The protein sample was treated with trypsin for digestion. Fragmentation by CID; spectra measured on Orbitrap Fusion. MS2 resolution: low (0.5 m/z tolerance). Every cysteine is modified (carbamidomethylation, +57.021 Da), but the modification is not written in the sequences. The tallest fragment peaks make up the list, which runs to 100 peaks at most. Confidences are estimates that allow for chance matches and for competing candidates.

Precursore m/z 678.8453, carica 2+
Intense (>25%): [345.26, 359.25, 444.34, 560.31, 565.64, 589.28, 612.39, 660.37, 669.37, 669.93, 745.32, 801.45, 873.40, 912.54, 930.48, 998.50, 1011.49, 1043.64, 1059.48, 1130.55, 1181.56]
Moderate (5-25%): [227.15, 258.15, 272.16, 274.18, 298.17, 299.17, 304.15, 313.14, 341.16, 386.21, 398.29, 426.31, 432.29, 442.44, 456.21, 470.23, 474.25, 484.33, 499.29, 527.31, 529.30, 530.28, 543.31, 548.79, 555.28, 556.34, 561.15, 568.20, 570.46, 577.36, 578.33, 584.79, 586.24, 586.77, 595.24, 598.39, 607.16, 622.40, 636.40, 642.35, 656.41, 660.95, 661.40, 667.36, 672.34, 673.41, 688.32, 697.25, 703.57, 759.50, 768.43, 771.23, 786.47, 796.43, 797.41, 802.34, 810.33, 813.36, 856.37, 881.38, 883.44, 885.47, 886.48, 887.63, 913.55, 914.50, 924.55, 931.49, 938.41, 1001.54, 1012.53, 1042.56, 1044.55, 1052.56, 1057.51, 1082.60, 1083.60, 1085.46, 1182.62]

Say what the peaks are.
y3 +PSR 359.25 | y4 +D 474.25 | y5 +D 589.28 | y6 +V 688.32 | y7 +G 745.32 | y8 +Q 873.40 | y9 +W 1059.48 | y9^2 530.28 | y10 +A 1130.55 | y11^2 +L 622.40 | b2 +LL 227.15 | b3 +A 298.17 | b4 +W 484.33 | b5 +Q 612.39 | b6 +G 669.37 | b7 +V 768.43 | b8 +D 883.44 | b9 +D 998.50 | y3-H2O 341.16 | y8-NH3 856.37 | y9-NH3 1042.56 | precursor-H2O^2 669.93

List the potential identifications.
LLAWQGVDDPSR
Confidence: secure, 99%
Could also be: none close